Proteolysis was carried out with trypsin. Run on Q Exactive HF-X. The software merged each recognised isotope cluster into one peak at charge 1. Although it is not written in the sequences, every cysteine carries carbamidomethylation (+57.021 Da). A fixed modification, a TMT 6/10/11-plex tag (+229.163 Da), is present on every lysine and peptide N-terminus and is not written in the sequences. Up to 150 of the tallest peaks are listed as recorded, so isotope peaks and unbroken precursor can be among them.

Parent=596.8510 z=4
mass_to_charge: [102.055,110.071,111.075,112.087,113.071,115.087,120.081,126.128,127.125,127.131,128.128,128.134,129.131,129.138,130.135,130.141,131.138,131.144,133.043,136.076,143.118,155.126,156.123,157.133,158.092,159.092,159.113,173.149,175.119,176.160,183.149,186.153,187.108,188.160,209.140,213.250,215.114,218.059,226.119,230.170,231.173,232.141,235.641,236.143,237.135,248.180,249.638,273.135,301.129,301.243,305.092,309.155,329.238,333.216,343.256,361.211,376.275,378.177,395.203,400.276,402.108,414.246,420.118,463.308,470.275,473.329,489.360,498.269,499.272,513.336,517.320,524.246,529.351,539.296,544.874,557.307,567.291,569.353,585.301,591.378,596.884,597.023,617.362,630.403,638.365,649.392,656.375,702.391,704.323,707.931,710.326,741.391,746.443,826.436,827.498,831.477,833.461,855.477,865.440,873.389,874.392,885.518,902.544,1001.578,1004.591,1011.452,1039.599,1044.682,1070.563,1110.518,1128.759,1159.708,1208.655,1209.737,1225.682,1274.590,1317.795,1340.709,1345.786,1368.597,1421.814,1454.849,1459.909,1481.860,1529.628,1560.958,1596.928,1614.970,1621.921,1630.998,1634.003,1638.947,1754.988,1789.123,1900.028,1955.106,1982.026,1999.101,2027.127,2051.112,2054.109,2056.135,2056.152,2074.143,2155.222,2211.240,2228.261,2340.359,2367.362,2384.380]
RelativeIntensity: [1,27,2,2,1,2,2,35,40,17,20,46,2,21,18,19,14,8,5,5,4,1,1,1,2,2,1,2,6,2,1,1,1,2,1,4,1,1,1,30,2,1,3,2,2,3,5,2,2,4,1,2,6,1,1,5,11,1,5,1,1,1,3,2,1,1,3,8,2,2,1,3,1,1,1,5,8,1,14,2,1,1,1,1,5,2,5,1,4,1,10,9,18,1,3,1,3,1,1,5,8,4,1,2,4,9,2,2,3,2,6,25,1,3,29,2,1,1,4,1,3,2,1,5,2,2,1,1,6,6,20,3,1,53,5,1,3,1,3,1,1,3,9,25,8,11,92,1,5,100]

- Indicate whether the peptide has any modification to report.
  Negative.

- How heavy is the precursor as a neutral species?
  Taking the proton mass 1.00728 off the m/z and then multiplying by 4 gives 2383.375 Da.

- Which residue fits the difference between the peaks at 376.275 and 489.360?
  Gap of 113.085 observed, consistent with residue mass 113.084 for leucine or isoleucine (L/I).

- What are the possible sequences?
  VTSLGKDWHRPCLK
Confidence in the match: confident

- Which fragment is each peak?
  376.275: y(1)+
489.360: y(2)+
649.392: y(3)+
746.443: y(4)+
902.544: y(5)+
1039.599: y(6)+
1225.682: y(7)+
1340.709: y(8)+
1754.988: y(10)+
1955.106: y(12)+
2056.152: y(13)+
329.238: b(1)+
517.320: b(3)+
630.403: b(4)+
1044.682: b(6)+
1159.708: b(7)+
1345.786: b(8)+
1638.947: b(10)+
885.518: y(5)-NH3+
1208.655: y(7)-NH3+
1621.921: b(10)-NH3+
301.243: a(1)+
1317.795: a(8)+
2384.380: precursor+
110.071: immonium H
112.087: immonium R-NH3
133.043: immonium C(cam)
159.092: immonium W
230.170: intact tag
126.128: reporter ion
127.125: reporter ion
127.131: reporter ion
128.128: reporter ion
128.134: reporter ion
129.131: reporter ion
129.138: reporter ion
130.135: reporter ion
130.141: reporter ion
131.138: reporter ion
131.144: reporter ion
111.075: immonium H isotope
231.173: intact tag isotope

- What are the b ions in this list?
  b1, b3, b4, b6, b7, b8 and b10.

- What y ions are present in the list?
  y1, y2, y3, y4, y5, y6, y7, y8, y10, y12 and y13.

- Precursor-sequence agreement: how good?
  -0.8 ppm, based on a calculated m/z of 596.8514.